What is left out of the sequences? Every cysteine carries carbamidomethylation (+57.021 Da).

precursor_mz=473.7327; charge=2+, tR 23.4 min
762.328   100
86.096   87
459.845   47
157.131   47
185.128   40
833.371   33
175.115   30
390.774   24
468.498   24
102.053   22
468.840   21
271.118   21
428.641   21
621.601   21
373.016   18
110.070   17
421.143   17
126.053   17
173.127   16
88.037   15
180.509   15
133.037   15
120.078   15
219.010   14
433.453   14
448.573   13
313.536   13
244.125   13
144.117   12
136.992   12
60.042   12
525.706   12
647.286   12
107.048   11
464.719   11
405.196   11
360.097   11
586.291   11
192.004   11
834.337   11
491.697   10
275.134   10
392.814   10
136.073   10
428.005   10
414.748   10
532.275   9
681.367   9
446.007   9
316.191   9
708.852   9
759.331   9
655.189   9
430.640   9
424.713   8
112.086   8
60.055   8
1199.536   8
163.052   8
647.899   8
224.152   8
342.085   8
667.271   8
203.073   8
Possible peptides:
1. LADDEIDR (90%)
Mods: none
Elemental formula: C38H63N11O17
Precursor mass error: +11.1 ppm
Share of listed intensity explained: 31%
Cleavages seen: 3 of 7
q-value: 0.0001
Protein: DUF2110 family protein (HFX_1188, I3R3U1)
Protein's organism: Haloferax mediterranei
Labelled peaks: 532.275 = y_4 | 762.328 = y_6 | 833.371 = y_7 | 185.128 = b_2 | 157.131 = a_2 | 464.719 = p-H2O++ | 86.096 = immonium L/I | 112.086 = immonium R-NH3

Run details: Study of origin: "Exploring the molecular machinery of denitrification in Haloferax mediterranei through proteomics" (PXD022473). The sample material stems from Haloferax mediterranei ATCC 33500. Sample details: strain: R-4 (ATCC 33500); material: membrane fraction (detergent micelles); genotype: wild type; treatment: anaerobic with 50 mM nitrate (denitrifying); time: 6 days anaerobic incubation; medium: 20% salt water with 0.5% yeast extract; extract: Triton X-100 solubilised membrane proteins; method: reversed-phase peptide LC, positive ESI QTOF, Auto MS/MS. Digestion of the proteins employed trypsin. The fragments were produced by CID.